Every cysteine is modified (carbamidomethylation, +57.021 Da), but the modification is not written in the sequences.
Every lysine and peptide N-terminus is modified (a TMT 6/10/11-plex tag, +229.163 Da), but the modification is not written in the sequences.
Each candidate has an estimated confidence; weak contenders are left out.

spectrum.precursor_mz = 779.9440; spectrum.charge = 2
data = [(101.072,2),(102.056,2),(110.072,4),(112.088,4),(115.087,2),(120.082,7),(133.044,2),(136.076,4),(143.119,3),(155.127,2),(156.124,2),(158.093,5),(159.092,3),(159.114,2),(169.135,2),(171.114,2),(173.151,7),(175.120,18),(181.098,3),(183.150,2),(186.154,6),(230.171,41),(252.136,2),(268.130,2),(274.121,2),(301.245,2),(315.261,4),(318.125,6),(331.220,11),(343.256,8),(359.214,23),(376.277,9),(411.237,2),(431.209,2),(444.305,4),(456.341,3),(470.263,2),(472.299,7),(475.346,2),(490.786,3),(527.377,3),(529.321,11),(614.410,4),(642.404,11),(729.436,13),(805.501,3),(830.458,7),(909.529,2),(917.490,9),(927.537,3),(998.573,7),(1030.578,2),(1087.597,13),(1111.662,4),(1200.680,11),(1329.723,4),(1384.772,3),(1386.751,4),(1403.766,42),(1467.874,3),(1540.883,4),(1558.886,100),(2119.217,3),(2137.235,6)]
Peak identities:
175.12 y_1 +R
830.46 y_7
917.49 y_8 +S
1030.58 y_9 +I
1087.60 y_10 +G
1200.68 y_11 +I
359.21 b_1 +E
472.30 b_2 +I
529.32 b_3 +G
642.40 b_4 +I
729.44 b_5 +S
927.54 b_7 +PT
998.57 b_8 +A
1111.66 b_9 +L
1384.77 b_11 +LC
158.09 y_1-NH3
318.13 y_2-NH3
431.21 y_3-NH3
909.53 b_7-H2O
331.22 a_1
444.31 a_2
614.41 a_4
1558.89 prec
102.06 imm. E
112.09 imm. R-NH3
133.04 imm. C(cam)
230.17 tag ion
Best candidate: EIGISPTALLCR
Assignment confidence: 99%
Modified residues: only the fixed ones; Molecular formula: C65[13C]4H120N17[15N]O20S; Calculated monoisotopic mass: 1557.8752 Da; Matched intensity: 66%; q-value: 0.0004; Organism: Cupriavidus necator

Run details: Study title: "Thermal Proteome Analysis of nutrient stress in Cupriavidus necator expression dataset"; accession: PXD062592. The sample comes from Cupriavidus necator H16. The study examines how Cupriavidus necator H16 responds to nitrogen limitation, which induces PHA bioplastic production. Cells were grown 48 h in minimal gluconate medium with full or limited ammonium. They were compared by expression proteomics and by TMT-labelled thermal proteome profiling of intact cells across a heat gradient. The protease used was trypsin. Run on Q Exactive. Note that fragments of known charge are reported as if singly charged.